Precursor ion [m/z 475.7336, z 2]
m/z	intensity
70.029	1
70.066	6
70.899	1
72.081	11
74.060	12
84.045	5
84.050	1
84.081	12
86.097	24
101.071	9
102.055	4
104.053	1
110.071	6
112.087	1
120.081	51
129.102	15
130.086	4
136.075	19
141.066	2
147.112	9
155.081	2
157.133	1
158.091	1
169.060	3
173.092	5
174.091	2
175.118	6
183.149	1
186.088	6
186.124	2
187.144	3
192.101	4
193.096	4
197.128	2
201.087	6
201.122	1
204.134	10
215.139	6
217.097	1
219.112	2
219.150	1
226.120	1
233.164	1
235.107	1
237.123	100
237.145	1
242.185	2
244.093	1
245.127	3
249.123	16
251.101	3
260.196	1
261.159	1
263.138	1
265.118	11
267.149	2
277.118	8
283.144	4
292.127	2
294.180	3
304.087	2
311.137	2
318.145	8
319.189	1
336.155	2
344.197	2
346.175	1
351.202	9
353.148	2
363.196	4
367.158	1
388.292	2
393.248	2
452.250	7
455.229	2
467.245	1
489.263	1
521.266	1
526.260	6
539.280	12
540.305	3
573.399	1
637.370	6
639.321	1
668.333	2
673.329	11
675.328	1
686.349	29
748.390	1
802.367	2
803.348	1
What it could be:
1) TYFSTFGK, 0.99
Modifications: none | Calculated monoisotopic mass: 949.4545 Da | Bond coverage: 6 of 7 | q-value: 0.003 | Residues the ladder does not order: T1-Y2
Interpreted peaks: 237.123 (a2), 120.081 (immonium F), 686.349 (y6), 136.075 (immonium Y), 249.123 (int TF), 129.102 (y1-H2O), 74.060 (a1), 84.081 (immonium K-NH3), 539.280 (y5), 265.118 (b2), 204.134 (y2), 147.112 (y1), 351.202 (y3), 318.145 (int FST-H2O), 452.250 (y4), 283.144 (int YF-CO), 130.086 (y1-NH3), 186.124 (y2-H2O), 668.333 (y6-H2O), 311.137 (int YF), 336.155 (int FST), 235.107 (int FS), 217.097 (int FS-H2O), 521.266 (y5-H2O)

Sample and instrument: Species sampled: Maribacter sp. MAR_2009_72. Conditions of this sample: strain: MAR_2009_72 (DSM 29384); material: cells; medium: HaHa_100V with 0.3 g/L casamino acids; treatment: galactose; dose: 2 g/L; time: harvest at OD600 0.25. Proteolysis: trypsin. Fragmentation was carried out by HCD, with Q Exactive HF as the instrument.